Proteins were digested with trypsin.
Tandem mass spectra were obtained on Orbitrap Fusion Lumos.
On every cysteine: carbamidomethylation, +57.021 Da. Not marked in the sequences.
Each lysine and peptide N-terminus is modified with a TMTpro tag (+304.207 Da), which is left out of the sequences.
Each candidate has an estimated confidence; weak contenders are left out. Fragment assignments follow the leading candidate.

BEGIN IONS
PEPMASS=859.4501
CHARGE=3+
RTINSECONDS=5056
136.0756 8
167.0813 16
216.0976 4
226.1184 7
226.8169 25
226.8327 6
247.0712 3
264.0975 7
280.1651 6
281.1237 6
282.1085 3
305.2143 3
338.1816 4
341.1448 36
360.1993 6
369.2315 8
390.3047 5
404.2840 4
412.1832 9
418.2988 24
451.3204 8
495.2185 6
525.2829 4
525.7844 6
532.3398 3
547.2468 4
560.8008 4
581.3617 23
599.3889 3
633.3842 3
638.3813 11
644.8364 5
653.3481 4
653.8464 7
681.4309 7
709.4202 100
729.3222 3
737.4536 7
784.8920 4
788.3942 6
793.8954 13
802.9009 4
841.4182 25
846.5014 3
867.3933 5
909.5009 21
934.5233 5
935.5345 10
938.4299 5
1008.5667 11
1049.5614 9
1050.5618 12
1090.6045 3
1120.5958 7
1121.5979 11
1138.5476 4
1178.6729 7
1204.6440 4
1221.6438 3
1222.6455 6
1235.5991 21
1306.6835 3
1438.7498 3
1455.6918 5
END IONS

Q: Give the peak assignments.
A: 360.1993 = y3 +QGR, 867.3933 = y8, 938.4299 = y9 +A, 1138.5476 = y11 +SL, 1235.5991 = y12 +P, 1455.6918 = y14 +GY, 784.8920 = y15++ +I, 404.2840 = b1 +V, 638.3813 = b3 +YA, 737.4536 = b4 +V, 909.5009 = b6 +GD, 1008.5667 = b7 +V, 1178.6729 = b9 +IG, 136.0756 = imm Y, 305.2143 = intact tag

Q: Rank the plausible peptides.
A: VYAVGDVIGYPSLASAAYDQGR (prob. 99%)

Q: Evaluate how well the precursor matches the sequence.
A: The calculated value is m/z 859.4487, and the resulting error is +1.6 ppm.